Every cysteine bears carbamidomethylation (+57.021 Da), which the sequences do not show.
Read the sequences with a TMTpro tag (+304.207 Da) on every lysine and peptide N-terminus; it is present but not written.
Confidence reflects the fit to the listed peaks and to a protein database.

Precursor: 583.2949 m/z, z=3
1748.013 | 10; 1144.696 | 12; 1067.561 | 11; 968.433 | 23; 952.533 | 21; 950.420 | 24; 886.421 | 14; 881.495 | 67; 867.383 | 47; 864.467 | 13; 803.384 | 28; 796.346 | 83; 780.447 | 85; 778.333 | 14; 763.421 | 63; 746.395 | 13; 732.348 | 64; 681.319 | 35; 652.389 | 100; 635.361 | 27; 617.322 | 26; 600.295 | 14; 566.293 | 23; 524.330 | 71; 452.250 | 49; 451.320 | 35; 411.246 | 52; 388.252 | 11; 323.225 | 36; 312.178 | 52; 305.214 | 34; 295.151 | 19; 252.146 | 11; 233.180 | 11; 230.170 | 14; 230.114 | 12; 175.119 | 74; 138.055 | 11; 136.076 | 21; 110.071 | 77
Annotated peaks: y(1)+ +R 175.119 | y(2)+ +H 312.178 | y(3)+ +V 411.246 | y(4)+ +L 524.330 | y(5)+ +Q 652.389 | y(6)+ +Q 780.447 | y(7)+ +T 881.495 | y(8)+ +A 952.533 | y(9)+ +D 1067.561 | b(1)+ +M(ox) 452.250 | b(2)+ +N 566.293 | b(3)+ +D 681.319 | b(4)+ +D 796.346 | b(5)+ +A 867.383 | b(6)+ +T 968.433 | y(2)-NH3+ 295.151 | y(5)-NH3+ 635.361 | y(6)-NH3+ 763.421 | y(7)-NH3+ 864.467 | b(3)-CH4SO+ 617.322 | b(4)-CH4SO+ 732.348 | b(4)-H2O+ 778.333 | b(5)-CH4SO+ 803.384 | b(6)-H2O+ 950.420 | int. TQ 230.114 | imm. H 110.071 | intact tag 305.214
Likeliest peptide: M(ox)NDDATQQLVHR (prob. 99%)
Molecular formula: C65[13C]7H119N21[15N]2O25S
Monoisotopic mass: 1746.8644 Da
Precursor error: -0.9 ppm
Explained intensity: 85%
Bond coverage: 11 of 11
Organism: Rattus norvegicus
Order taken from the database: none

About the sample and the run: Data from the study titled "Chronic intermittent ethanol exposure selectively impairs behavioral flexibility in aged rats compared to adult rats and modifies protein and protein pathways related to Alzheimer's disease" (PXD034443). The material is from Rattus norvegicus. Sample details: material: hippocampus; time: aged (70 weeks old at start); tmt mix: ethanol gavage and water gavage rats; fraction: 16. Cleavage enzyme: trypsin. What were the spectra measured on? Q Exactive HF.